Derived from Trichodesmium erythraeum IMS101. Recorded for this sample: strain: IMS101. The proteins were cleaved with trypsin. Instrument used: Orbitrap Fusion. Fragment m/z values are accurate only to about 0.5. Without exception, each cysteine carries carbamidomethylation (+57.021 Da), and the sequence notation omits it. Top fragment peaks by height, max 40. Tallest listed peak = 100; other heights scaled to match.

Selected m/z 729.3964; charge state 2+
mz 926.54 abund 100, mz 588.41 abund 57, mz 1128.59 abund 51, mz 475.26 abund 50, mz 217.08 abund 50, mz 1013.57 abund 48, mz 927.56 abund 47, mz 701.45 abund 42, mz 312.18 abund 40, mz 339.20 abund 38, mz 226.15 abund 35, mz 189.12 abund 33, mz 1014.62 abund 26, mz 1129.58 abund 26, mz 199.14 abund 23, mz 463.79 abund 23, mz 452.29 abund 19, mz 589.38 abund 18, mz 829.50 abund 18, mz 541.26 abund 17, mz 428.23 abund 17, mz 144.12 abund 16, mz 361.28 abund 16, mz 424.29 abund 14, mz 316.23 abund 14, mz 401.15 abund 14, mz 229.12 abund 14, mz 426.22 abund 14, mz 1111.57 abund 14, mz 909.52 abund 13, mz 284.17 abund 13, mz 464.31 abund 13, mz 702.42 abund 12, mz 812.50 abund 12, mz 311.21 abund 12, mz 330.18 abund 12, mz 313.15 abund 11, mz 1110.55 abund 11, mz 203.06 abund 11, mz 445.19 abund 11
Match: DTLDSPQIINTLK
Probability: 0.99
Other possibilities: none found
PTMs: none | Molecular formula: C63H108N16O23 | Calculated mass: 1456.7773 Da | Matched intensity: 74% | Bonds covered: 9 of 12 | Protein's organism: Trichodesmium erythraeum | Neutral mass: 1456.778 Da | Order taken from the database: D1-T2, T11-K13
Peak identities:
m/z 361.28: y3+
m/z 475.26: y4+
m/z 588.41: y5+
m/z 701.45: y6+
m/z 829.50: y7+
m/z 926.54: y8+
m/z 463.79: y8++
m/z 1013.57: y9+
m/z 1128.59: y10+
m/z 217.08: b2+
m/z 330.18: b3+
m/z 445.19: b4+
m/z 812.50: y7-NH3+
m/z 909.52: y8-NH3+
m/z 1110.55: y10-H2O+
m/z 1111.57: y10-NH3+
m/z 199.14: b2-H2O+
m/z 312.18: b3-H2O+
m/z 189.12: a2+
m/z 589.38: y5+ M+1
m/z 702.42: y6+ M+1
m/z 927.56: y8+ M+1
m/z 1014.62: y9+ M+1
m/z 1129.58: y10+ M+1